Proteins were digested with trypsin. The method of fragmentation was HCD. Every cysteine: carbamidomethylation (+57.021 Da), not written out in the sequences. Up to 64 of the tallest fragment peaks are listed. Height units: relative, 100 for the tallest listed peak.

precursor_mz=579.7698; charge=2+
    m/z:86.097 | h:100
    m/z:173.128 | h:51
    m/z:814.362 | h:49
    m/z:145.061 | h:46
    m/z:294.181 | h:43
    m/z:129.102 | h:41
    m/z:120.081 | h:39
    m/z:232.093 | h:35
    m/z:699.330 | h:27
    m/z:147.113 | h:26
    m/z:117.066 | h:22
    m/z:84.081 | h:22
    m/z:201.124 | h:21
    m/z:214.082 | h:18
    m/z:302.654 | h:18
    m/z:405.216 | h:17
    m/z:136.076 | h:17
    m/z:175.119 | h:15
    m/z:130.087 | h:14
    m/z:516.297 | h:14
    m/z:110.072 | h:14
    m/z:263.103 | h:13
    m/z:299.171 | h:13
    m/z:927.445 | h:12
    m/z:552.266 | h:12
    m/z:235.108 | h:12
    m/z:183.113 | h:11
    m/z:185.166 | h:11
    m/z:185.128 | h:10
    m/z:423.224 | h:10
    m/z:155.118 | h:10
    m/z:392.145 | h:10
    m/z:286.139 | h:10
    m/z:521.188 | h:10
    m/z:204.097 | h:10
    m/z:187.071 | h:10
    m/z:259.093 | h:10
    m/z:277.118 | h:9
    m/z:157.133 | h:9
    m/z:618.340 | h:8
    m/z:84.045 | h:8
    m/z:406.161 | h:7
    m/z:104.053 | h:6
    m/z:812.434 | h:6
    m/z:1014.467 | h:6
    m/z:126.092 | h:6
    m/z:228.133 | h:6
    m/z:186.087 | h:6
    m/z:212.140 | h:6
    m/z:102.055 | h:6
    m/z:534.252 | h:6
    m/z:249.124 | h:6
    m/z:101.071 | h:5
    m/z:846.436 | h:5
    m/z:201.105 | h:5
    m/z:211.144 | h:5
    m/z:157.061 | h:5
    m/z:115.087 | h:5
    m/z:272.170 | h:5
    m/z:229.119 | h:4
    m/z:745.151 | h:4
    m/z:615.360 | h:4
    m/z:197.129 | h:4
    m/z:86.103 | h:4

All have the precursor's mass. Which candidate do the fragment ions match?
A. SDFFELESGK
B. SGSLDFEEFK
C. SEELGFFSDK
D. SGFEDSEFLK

B, i.e. SGSLDFEEFK. b and y ions matched: 1 for A, 9 for B, 1 for C and 3 for D.

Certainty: very high
Ion assignments: 147.113 y1+, 294.181 y2+, 423.224 y3+, 552.266 y4+, 699.330 y5+, 814.362 y6+, 927.445 y7+, 145.061 b2+, 232.093 b3+, 129.102 y1-H2O+, 130.087 y1-NH3+, 405.216 y3-H2O+, 534.252 y4-H2O+, 214.082 b3-H2O+, 117.066 a2+, 204.097 a3+, 173.128 SL-CO internal, 183.113 SL-H2O internal, 201.124 SL internal, 229.119 LD internal, 235.108 DF-CO internal, 249.124 FE-CO internal, 259.093 EE internal, 263.103 DF internal, 277.118 FE internal, 392.145 DFE internal, 406.161 FEE internal, 521.188 DFEE internal, 84.045 Imm-E-H2O, 84.081 Imm-K-NH3, 86.097 Imm-L/I, 102.055 Imm-E, 120.081 Imm-F